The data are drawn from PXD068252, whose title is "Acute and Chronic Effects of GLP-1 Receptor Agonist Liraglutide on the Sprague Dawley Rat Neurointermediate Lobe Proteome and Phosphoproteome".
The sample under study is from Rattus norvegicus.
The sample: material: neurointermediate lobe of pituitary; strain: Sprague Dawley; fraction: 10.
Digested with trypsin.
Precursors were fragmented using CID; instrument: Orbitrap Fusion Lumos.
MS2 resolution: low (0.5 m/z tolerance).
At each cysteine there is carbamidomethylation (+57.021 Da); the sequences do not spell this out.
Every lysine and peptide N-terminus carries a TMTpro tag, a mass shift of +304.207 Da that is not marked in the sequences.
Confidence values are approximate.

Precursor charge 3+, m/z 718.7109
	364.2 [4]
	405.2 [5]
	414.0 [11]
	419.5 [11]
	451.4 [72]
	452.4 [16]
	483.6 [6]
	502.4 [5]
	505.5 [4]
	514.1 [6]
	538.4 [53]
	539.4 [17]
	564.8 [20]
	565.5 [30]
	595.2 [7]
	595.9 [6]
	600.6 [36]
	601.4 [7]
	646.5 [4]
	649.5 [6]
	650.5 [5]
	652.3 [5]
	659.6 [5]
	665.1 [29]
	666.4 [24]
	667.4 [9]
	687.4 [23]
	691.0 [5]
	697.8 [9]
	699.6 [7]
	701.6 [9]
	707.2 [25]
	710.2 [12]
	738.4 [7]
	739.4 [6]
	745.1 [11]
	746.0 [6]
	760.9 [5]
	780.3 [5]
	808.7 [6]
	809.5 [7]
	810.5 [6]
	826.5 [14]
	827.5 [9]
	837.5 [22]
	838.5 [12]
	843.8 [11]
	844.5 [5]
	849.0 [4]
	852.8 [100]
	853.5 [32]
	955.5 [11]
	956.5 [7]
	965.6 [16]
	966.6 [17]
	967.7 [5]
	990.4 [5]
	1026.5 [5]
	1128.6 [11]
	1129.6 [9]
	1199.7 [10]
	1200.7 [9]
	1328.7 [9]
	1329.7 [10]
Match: FQSAVQYAECQSK
Probability correct: 0.99
Elemental formula: C82[13C]14H150N20[15N]4O29S; Calculated mass: 2153.1072 Da; Precursor mass error: +1.7 ppm; Share of listed intensity explained: 62%; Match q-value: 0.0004; Protein match: Beta-mannosidase (Manba, Q4FZV0); Species: Rattus norvegicus; Observed mass: 2153.111 Da
Peak labels:
	364.2 [4] ?
	405.2 [5] ?
	414.0 [11] y4(2+)
	419.5 [11] b5(2+)
	451.4 [72] y1
	452.4 [16] ?
	483.6 [6] ?
	502.4 [5] ?
	505.5 [4] ?
	514.1 [6] y6(2+)
	538.4 [53] y2
	539.4 [17] y2 M+1
	564.8 [20] b7(2+)
	565.5 [30] ?
	595.2 [7] ?
	595.9 [6] ?
	600.6 [36] b8(2+)
	601.4 [7] ?
	646.5 [4] ?
	649.5 [6] ?
	650.5 [5] ?
	652.3 [5] ?
	659.6 [5] y8(2+)
	665.1 [29] b9(2+)
	666.4 [24] y3
	667.4 [9] ?
	687.4 [23] ?
	691.0 [5] ?
	697.8 [9] ?
	699.6 [7] ?
	701.6 [9] ?
	707.2 [25] ?
	710.2 [12] ?
	738.4 [7] b4
	739.4 [6] ?
	745.1 [11] b10(2+)
	746.0 [6] ?
	760.9 [5] ?
	780.3 [5] ?
	808.7 [6] ?
	809.5 [7] ?
	810.5 [6] ?
	826.5 [14] y4
	827.5 [9] y4 M+1
	837.5 [22] b5
	838.5 [12] b5 M+1
	843.8 [11] ?
	844.5 [5] ?
	849.0 [4] ?
	852.8 [100] b12(2+)
	853.5 [32] ?
	955.5 [11] y5
	956.5 [7] y5 M+1
	965.6 [16] b6
	966.6 [17] ?
	967.7 [5] ?
	990.4 [5] ?
	1026.5 [5] y6
	1128.6 [11] b7
	1129.6 [9] b7 M+1
	1199.7 [10] b8
	1200.7 [9] b8 M+1
	1328.7 [9] b9
	1329.7 [10] ?